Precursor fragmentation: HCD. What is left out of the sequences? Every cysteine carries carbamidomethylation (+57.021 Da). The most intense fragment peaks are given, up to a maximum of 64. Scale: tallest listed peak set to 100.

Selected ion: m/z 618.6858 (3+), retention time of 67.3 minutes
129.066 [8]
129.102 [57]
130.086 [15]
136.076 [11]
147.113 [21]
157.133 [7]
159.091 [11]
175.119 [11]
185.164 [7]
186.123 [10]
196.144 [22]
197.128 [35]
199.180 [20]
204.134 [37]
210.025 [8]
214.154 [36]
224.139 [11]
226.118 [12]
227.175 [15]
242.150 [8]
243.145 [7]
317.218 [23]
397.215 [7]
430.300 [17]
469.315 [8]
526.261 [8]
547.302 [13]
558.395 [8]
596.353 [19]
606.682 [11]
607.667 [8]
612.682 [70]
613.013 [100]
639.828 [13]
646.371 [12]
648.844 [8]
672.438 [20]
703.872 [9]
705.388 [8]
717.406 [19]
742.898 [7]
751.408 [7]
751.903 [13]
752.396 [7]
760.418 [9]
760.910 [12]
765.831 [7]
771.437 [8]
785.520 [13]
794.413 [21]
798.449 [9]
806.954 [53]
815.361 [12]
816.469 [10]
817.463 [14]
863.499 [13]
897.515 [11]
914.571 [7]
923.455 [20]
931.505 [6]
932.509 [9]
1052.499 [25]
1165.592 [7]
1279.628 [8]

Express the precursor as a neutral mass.
Using (m/z − 1.00728) × 3, the mass is 1853.036 Da.

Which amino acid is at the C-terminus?
K = lysine.

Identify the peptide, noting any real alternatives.
#1 QLAIRNDEELNKLLGK [confident]

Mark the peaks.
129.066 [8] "unknown"
129.102 [57] "y_1-H2O"
130.086 [15] "y_1-NH3"
136.076 [11] "unknown"
147.113 [21] "y_1"
157.133 [7] "unknown"
159.091 [11] "unknown"
175.119 [11] "unknown"
185.164 [7] "unknown"
186.123 [10] "y_2-H2O"
196.144 [22] "unknown"
197.128 [35] "unknown"
199.180 [20] "internal-LL-CO"
204.134 [37] "y_2"
210.025 [8] "unknown"
214.154 [36] "a_2"
224.139 [11] "b_2-H2O"
226.118 [12] "unknown"
227.175 [15] "internal-LL"
242.150 [8] "b_2"
243.145 [7] "internal-NK"
317.218 [23] "y_3"
397.215 [7] "b_7-H2O^2"
430.300 [17] "y_4"
469.315 [8] "internal-LNKL"
526.261 [8] "b_9-H2O^2"
547.302 [13] "unknown"
558.395 [8] "y_5"
596.353 [19] "unknown"
606.682 [11] "unknown"
607.667 [8] "unknown"
612.682 [70] "precursor-H2O^3"
613.013 [100] "precursor-NH3^3"
639.828 [13] "b_11-H2O^2"
646.371 [12] "unknown"
648.844 [8] "unknown"
672.438 [20] "y_6"
703.872 [9] "b_12-H2O^2"
705.388 [8] "unknown"
717.406 [19] "unknown"
742.898 [7] "unknown"
751.408 [7] "unknown"
751.903 [13] "unknown"
752.396 [7] "unknown"
760.418 [9] "b_13-H2O^2"
760.910 [12] "b_13-NH3^2"
765.831 [7] "unknown"
771.437 [8] "y_13^2"
785.520 [13] "y_7"
794.413 [21] "b_7-NH3"
798.449 [9] "y_14-NH3^2"
806.954 [53] "y_14^2"
815.361 [12] "unknown"
816.469 [10] "unknown"
817.463 [14] "unknown"
863.499 [13] "y_15^2"
897.515 [11] "unknown"
914.571 [7] "y_8"
923.455 [20] "b_8-NH3"
931.505 [6] "unknown"
932.509 [9] "unknown"
1052.499 [25] "b_9-NH3"
1165.592 [7] "b_10-NH3"
1279.628 [8] "b_11-NH3"
Probably mixed in: QLDFNSSKDVAVMQLR, charge 3, m/z 617.65; its peaks: 175.12: y_1, 547.30: y_4, 646.37: y_5, 717.41: y_6, 816.47: y_7, 931.51: y_8